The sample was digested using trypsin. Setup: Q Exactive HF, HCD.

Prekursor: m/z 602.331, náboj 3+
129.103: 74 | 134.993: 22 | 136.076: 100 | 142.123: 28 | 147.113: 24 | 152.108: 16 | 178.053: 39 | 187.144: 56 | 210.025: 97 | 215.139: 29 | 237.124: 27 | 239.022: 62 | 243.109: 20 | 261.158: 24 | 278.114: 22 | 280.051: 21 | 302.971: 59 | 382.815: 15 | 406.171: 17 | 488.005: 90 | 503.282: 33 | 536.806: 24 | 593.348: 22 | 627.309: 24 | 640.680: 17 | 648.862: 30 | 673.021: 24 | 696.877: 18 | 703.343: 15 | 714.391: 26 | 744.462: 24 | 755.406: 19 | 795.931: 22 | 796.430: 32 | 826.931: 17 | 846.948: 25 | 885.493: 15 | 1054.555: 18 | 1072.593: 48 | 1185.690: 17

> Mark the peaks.
  129.103 y1-H2O
  136.076 immonium Y
  147.113 y1
  187.144 a2
  215.139 b2
  261.158 y2
  406.171 int(YNQ)
  503.282 y4
  536.806 y9++
  593.348 y10++
  648.862 y11-NH3++
  714.391 y12++
  744.462 y6
  795.931 y13++
  796.430 y13++ 13C
  1072.593 y9
  1185.690 y10

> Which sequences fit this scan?
LTYNQINDVIKEINK [99%]

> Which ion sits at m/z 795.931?
The identity of the m/z 795.931 peak is y13++: the last 13 residues (YNQINDVIKEINK), charge 2+.

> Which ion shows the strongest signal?
The identity of the m/z 136.076 peak is immonium Y: the immonium ion of tyrosine.